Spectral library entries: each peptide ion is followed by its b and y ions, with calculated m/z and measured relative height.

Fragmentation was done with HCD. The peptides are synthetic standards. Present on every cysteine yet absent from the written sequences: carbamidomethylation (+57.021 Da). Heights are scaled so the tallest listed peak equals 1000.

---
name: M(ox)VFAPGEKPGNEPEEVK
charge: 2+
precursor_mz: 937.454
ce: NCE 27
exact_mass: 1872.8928
msms:
  - {productMz: 147.11, y: 50, ion: "y1"}
  - {productMz: 246.18, y: 130, ion: "y2"}
  - {productMz: 247.11, y: 360, ion: "b2"}
  - {productMz: 375.22, y: 40, ion: "y3"}
  - {productMz: 394.18, y: 510, ion: "b3"}
  - {productMz: 465.22, y: 300, ion: "b4"}
  - {productMz: 601.32, y: 260, ion: "y5"}
  - {productMz: 705.35, y: 530, ion: "y13++"}
  - {productMz: 730.36, y: 40, ion: "y6"}
  - {productMz: 740.87, y: 220, ion: "y14++"}
  - {productMz: 748.33, y: 60, ion: "b7"}
  - {productMz: 814.40, y: 300, ion: "y15++"}
  - {productMz: 844.40, y: 20, ion: "y7"}
  - {productMz: 863.94, y: 20, ion: "y16++"}
  - {productMz: 864.40, y: 20, ion: "b16++"}
  - {productMz: 876.43, y: 40, ion: "b8"}
  - {productMz: 901.43, y: 30, ion: "y8"}
  - {productMz: 998.48, y: 510, ion: "y9"}
  - {productMz: 1126.57, y: 130, ion: "y10"}
  - {productMz: 1144.55, y: 20, ion: "b11"}
  - {productMz: 1255.62, y: 30, ion: "y11"}
  - {productMz: 1273.59, y: 110, ion: "b12"}
  - {productMz: 1312.64, y: 80, ion: "y12"}
  - {productMz: 1409.69, y: 1000, ion: "y13"}
  - {productMz: 1480.73, y: 160, ion: "y14"}
  - {productMz: 1499.68, y: 20, ion: "b14"}
  - {productMz: 1627.80, y: 100, ion: "y15"}
  - {productMz: 1727.79, y: 20, ion: "b16"}

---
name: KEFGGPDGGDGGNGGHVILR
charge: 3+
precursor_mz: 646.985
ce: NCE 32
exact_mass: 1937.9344
msms:
  - {productMz: 175.12, y: 754, ion: "y1"}
  - {productMz: 258.14, y: 311, ion: "b2"}
  - {productMz: 288.20, y: 574, ion: "y2"}
  - {productMz: 319.21, y: 476, ion: "y5++"}
  - {productMz: 347.72, y: 164, ion: "y6++"}
  - {productMz: 376.23, y: 394, ion: "y7++"}
  - {productMz: 401.29, y: 1000, ion: "y3"}
  - {productMz: 405.21, y: 295, ion: "b3"}
  - {productMz: 433.25, y: 197, ion: "y8++"}
  - {productMz: 461.76, y: 230, ion: "y9++"}
  - {productMz: 490.28, y: 738, ion: "y10++"}
  - {productMz: 500.36, y: 836, ion: "y4"}
  - {productMz: 519.26, y: 344, ion: "b5"}
  - {productMz: 547.79, y: 66, ion: "y11++"}
  - {productMz: 576.30, y: 82, ion: "y12++"}
  - {productMz: 604.81, y: 590, ion: "y13++"}
  - {productMz: 637.41, y: 459, ion: "y5"}
  - {productMz: 662.32, y: 98, ion: "y14++"}
  - {productMz: 694.44, y: 426, ion: "y6"}
  - {productMz: 710.85, y: 738, ion: "y15++"}
  - {productMz: 720.30, y: 476, ion: "b16++"}
  - {productMz: 731.34, y: 541, ion: "b7"}
  - {productMz: 739.36, y: 508, ion: "y16++"}
  - {productMz: 751.46, y: 689, ion: "y7"}
  - {productMz: 767.87, y: 672, ion: "y17++"}
  - {productMz: 769.83, y: 213, ion: "b17++"}
  - {productMz: 841.41, y: 1000, ion: "y18++"}
  - {productMz: 845.38, y: 66, ion: "b9"}
  - {productMz: 865.50, y: 311, ion: "y8"}
  - {productMz: 905.93, y: 213, ion: "y19++"}
  - {productMz: 922.52, y: 213, ion: "y9"}
  - {productMz: 960.41, y: 410, ion: "b10"}
  - {productMz: 979.54, y: 508, ion: "y10"}
  - {productMz: 1074.45, y: 98, ion: "b12"}
  - {productMz: 1094.57, y: 82, ion: "y11"}
  - {productMz: 1208.61, y: 213, ion: "y13"}
  - {productMz: 1302.53, y: 180, ion: "b15"}
  - {productMz: 1323.64, y: 66, ion: "y14"}

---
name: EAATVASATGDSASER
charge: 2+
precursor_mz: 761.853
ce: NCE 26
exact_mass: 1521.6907
msms:
  - {productMz: 175.12, y: 20, ion: "y1"}
  - {productMz: 201.09, y: 50, ion: "b2"}
  - {productMz: 272.12, y: 90, ion: "b3"}
  - {productMz: 304.16, y: 10, ion: "y2"}
  - {productMz: 373.17, y: 130, ion: "b4"}
  - {productMz: 391.19, y: 40, ion: "y3"}
  - {productMz: 462.23, y: 20, ion: "y4"}
  - {productMz: 472.24, y: 120, ion: "b5"}
  - {productMz: 543.28, y: 70, ion: "b6"}
  - {productMz: 549.26, y: 100, ion: "y5"}
  - {productMz: 575.77, y: 20, ion: "y12++"}
  - {productMz: 626.29, y: 20, ion: "y13++"}
  - {productMz: 630.31, y: 30, ion: "b7"}
  - {productMz: 661.81, y: 20, ion: "y14++"}
  - {productMz: 664.29, y: 70, ion: "y6"}
  - {productMz: 701.35, y: 30, ion: "b8"}
  - {productMz: 721.31, y: 310, ion: "y7"}
  - {productMz: 802.39, y: 20, ion: "b9"}
  - {productMz: 822.36, y: 460, ion: "y8"}
  - {productMz: 893.40, y: 330, ion: "y9"}
  - {productMz: 980.43, y: 710, ion: "y10"}
  - {productMz: 1051.47, y: 1000, ion: "y11"}
  - {productMz: 1132.51, y: 20, ion: "b13"}
  - {productMz: 1150.53, y: 230, ion: "y12"}
  - {productMz: 1251.58, y: 80, ion: "y13"}
  - {productMz: 1322.62, y: 20, ion: "y14"}

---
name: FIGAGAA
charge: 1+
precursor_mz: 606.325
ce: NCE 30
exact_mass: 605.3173
msms:
  - {productMz: 161.09, y: 60, ion: "y2"}
  - {productMz: 218.11, y: 180, ion: "y3"}
  - {productMz: 261.16, y: 370, ion: "b2"}
  - {productMz: 289.15, y: 290, ion: "y4"}
  - {productMz: 318.18, y: 710, ion: "b3"}
  - {productMz: 346.17, y: 1000, ion: "y5"}
  - {productMz: 389.22, y: 560, ion: "b4"}
  - {productMz: 446.24, y: 350, ion: "b5"}
  - {productMz: 459.26, y: 150, ion: "y6"}
  - {productMz: 517.28, y: 680, ion: "b6"}

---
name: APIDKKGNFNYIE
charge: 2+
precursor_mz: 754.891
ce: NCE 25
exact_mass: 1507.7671
msms:
  - {productMz: 148.06, y: 40, ion: "y1"}
  - {productMz: 169.10, y: 150, ion: "b2"}
  - {productMz: 261.14, y: 110, ion: "y2"}
  - {productMz: 282.18, y: 70, ion: "b3"}
  - {productMz: 397.21, y: 150, ion: "b4"}
  - {productMz: 424.21, y: 30, ion: "y3"}
  - {productMz: 525.30, y: 50, ion: "b5"}
  - {productMz: 538.25, y: 20, ion: "y4"}
  - {productMz: 543.29, y: 80, ion: "b10++"}
  - {productMz: 556.79, y: 20, ion: "y9++"}
  - {productMz: 614.30, y: 20, ion: "y10++"}
  - {productMz: 624.82, y: 760, ion: "b11++"}
  - {productMz: 653.40, y: 50, ion: "b6"}
  - {productMz: 670.85, y: 40, ion: "y11++"}
  - {productMz: 681.36, y: 1000, ion: "b12++"}
  - {productMz: 685.32, y: 10, ion: "y5"}
  - {productMz: 719.37, y: 210, ion: "y12++"}
  - {productMz: 824.46, y: 30, ion: "b8"}
  - {productMz: 856.38, y: 10, ion: "y7"}
  - {productMz: 971.53, y: 50, ion: "b9"}
  - {productMz: 984.48, y: 40, ion: "y8"}
  - {productMz: 1085.57, y: 60, ion: "b10"}
  - {productMz: 1112.57, y: 50, ion: "y9"}
  - {productMz: 1227.60, y: 60, ion: "y10"}
  - {productMz: 1248.64, y: 50, ion: "b11"}
  - {productMz: 1340.68, y: 40, ion: "y11"}